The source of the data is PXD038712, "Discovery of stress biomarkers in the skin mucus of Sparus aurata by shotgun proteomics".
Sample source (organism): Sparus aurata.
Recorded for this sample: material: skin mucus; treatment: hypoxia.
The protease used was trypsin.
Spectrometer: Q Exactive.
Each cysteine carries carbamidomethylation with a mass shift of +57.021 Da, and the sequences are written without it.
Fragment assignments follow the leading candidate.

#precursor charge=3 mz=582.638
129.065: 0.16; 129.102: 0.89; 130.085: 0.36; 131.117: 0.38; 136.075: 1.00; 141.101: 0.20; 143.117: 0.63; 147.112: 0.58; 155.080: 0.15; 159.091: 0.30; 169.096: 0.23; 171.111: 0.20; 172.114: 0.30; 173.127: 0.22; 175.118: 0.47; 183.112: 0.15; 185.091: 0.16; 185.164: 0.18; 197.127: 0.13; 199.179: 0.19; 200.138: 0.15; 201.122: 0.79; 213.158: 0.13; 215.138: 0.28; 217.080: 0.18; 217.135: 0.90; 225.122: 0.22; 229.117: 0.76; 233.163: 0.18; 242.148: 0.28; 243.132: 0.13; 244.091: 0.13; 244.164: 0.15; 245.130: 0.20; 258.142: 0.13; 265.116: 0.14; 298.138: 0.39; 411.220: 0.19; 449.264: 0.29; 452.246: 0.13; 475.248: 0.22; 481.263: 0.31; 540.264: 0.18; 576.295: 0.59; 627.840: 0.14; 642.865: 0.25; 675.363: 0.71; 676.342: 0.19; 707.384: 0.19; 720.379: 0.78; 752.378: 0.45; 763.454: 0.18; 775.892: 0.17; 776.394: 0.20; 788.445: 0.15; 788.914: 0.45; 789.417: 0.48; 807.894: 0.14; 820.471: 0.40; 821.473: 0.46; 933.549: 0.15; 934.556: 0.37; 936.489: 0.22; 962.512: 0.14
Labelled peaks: 129.102: y1-H2O, 130.085: y1-NH3, 147.112: y1, 217.135: a2, 245.130: b2, 258.142: y2-H2O, 475.248: y4, 576.295: y5, 675.363: y6, 788.445: y7, 962.512: y9
Putative peptide: MIPAELESSIVTAQEK (very likely)
Modified residues: none; Elemental formula: C75H128N18O27S; Calculated mass: 1744.8917 Da; Matched intensity: 24%; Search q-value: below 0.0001; From protein: Glutamate decarboxylase 3 (gad3, A0A671VKH2); Protein's organism: Sparus aurata; Precursor neutral mass: 1744.892 Da; Residues the ladder does not order: M1-I2, P3-E7, A13-E15